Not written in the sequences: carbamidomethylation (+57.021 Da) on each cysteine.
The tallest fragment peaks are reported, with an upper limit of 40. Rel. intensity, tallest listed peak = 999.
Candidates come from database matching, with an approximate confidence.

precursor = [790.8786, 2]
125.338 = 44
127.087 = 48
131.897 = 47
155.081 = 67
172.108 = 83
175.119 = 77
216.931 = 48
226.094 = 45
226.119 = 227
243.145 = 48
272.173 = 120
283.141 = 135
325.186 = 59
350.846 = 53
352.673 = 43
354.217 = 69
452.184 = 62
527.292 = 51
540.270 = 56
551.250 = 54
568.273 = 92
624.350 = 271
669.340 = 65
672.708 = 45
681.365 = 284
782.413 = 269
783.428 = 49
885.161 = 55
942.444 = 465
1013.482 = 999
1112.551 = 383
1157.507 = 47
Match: GEGPQVACTGPPSAPR - high, 99%
PTMs: only the fixed ones | Molecular formula: C65H105N21O23S | Calculated mass: 1579.7413 Da | Precursor mass error: +0.9 ppm | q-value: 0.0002 | Protein match: Ephrin type-A receptor 1 (EPHA1, P21709) | Protein's organism: Homo sapiens | Specificity: one end was not made by the enzyme | Order taken from the database: G1-G3, P4-Q5, P12-A14
Assigned peaks:
125.338 = 44 (unknown)
127.087 = 48 (GP-CO internal)
131.897 = 47 (unknown)
155.081 = 67 (GP internal)
172.108 = 83 (unknown)
175.119 = 77 (y1)
216.931 = 48 (unknown)
226.094 = 45 (unknown)
226.119 = 227 (PQ internal)
243.145 = 48 (unknown)
272.173 = 120 (y2)
283.141 = 135 (GPQ internal)
325.186 = 59 (PQV internal)
350.846 = 53 (unknown)
352.673 = 43 (unknown)
354.217 = 69 (unknown)
452.184 = 62 (b5-NH3)
527.292 = 51 (y5)
540.270 = 56 (unknown)
551.250 = 54 (b6-NH3)
568.273 = 92 (b6)
624.350 = 271 (y6)
669.340 = 65 (y13 2+)
672.708 = 45 (unknown)
681.365 = 284 (y7)
782.413 = 269 (y8)
783.428 = 49 (unknown)
885.161 = 55 (unknown)
942.444 = 465 (y9)
1013.482 = 999 (y10)
1112.551 = 383 (y11)
1157.507 = 47 (unknown)

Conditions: Taxonomy: Homo sapiens. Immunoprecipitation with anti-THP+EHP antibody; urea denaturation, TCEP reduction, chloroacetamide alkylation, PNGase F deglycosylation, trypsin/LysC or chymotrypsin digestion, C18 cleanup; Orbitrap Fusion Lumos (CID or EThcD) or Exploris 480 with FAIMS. Sample details: material: urine; method: Orbitrap Exploris 480, FAIMS 3 compensation voltages, 180 min gradient. Protease: trypsin. Ions fragmented via HCD.